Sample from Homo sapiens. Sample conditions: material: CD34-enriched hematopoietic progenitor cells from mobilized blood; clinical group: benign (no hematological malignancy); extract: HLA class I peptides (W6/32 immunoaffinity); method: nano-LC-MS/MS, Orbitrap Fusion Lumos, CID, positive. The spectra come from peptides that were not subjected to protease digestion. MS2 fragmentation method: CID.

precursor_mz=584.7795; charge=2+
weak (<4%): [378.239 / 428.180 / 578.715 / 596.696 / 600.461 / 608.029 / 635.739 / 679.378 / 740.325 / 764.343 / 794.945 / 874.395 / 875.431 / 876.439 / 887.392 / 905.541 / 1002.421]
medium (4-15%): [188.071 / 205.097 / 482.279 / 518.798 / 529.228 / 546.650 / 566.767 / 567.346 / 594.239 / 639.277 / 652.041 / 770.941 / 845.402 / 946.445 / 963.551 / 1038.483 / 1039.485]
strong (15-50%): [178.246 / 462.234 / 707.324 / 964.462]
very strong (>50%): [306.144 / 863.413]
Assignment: IYSDDLGVTW
Match confidence: firm, 99%
Modified residues: none
Chemical formula: C54H77N11O18
Error: -0.3 ppm
Explained intensity: 66%
Cleavages seen: 5 of 9
Precursor neutral mass: 1167.544 Da
Ions assigned: 863.413: b8, 306.144: y2, 707.324: b6, 462.234: y4, 964.462: b9, 205.097: y1, 845.402: b8-H2O, 946.445: b9-H2O, 594.239: b5, 764.343: b7, 874.395: y8-H2O